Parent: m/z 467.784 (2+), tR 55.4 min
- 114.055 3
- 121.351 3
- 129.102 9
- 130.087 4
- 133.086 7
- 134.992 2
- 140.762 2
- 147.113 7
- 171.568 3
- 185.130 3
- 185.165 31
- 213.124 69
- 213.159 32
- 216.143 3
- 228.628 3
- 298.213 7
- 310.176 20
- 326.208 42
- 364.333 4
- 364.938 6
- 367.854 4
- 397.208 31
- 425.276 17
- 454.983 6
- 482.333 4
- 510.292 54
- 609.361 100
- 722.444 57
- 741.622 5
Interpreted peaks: 147.113 is y1, 310.176 is y2, 397.208 is y3, 510.292 is y4, 609.361 is y5, 722.444 is y6, 114.055 is b1, 213.124 is b2, 326.208 is b3, 425.276 is b4, 129.102 is y1-H2O, 130.087 is y1-NH3, 185.130 is a2, 298.213 is a3, 185.165 is internal VL-CO, 213.159 is internal VL
Call: [Acetyl]-AVLVLSYK
Conf.: 0.99
Modified residues: acetylation on the N-terminus; Formula: C45H75N9O12; Monoisotopic mass: 933.5535 Da; Cleavages seen: 7 of 7; Neutral mass: 933.553 Da

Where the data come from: Sample origin: Homo sapiens. Fragmentation method: HCD.